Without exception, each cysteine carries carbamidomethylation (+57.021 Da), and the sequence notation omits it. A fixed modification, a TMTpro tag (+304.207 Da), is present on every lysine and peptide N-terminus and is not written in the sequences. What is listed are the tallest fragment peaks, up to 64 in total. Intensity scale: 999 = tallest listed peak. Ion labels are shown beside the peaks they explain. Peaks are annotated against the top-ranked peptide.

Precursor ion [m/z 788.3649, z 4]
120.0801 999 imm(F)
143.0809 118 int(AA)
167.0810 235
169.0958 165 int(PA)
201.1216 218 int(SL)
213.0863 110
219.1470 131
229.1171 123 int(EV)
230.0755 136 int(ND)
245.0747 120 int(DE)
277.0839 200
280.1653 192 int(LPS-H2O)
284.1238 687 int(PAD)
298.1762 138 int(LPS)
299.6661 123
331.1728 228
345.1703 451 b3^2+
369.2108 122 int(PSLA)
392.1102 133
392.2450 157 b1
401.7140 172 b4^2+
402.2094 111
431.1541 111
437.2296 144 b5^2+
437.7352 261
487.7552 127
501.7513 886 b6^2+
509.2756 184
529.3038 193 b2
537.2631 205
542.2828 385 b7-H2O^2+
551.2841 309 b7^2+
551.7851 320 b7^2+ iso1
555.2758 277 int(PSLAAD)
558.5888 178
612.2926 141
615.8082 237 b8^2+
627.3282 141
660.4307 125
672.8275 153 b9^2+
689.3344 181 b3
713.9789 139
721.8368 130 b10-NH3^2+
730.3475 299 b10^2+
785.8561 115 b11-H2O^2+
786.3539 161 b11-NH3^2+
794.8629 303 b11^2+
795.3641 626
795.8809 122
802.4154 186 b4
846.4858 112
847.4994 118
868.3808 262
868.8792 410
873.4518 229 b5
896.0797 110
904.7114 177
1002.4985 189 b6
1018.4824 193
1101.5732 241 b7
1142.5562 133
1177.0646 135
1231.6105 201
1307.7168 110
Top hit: SHCIAEVENDEMPADLPSLAADFVES (0.90)
Theoretical neutral mass: 3149.4494 Da
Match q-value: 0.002
Protein: Albumin (ALB, P02768)
Protein positions: 311-336
Observed mass: 3149.430 Da
Peptide ends: one end was not made by the enzyme

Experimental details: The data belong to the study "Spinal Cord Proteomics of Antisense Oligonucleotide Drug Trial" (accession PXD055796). Material from Homo sapiens was analysed. Sample conditions: run type: fraction series; material: spinal cord tissue; extract: high-pH reversed-phase peptide fraction; fraction: 58. Protease: trypsin. Instrument: Orbitrap Astral; fragmentation: HCD.